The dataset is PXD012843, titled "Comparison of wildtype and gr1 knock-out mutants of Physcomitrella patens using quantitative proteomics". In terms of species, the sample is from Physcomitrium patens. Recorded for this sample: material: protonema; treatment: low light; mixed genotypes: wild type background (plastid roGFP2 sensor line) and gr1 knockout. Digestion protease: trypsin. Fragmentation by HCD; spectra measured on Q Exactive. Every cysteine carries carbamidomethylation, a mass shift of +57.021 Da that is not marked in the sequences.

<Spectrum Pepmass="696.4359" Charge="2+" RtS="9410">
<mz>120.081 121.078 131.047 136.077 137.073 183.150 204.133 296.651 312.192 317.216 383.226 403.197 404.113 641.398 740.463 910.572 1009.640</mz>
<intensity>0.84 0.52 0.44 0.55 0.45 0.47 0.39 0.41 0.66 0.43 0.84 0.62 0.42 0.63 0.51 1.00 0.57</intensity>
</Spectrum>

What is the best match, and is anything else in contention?
TPLAVGLVGPGLIGK - 0.99

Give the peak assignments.
204.133 (y2), 317.216 (y3), 641.398 (y7), 740.463 (y8), 910.572 (y10), 1009.640 (y11), 312.192 (b3), 383.226 (b4)

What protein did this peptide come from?
ACT domain-containing protein (LOC112277534, A0A2K1IDZ6), residues 570 to 584.

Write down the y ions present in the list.
y2, y3, y7, y8, y10 and y11.

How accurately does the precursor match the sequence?
Calculation gives m/z 696.4347, hence an error of +1.8 ppm.

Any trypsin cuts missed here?
None present.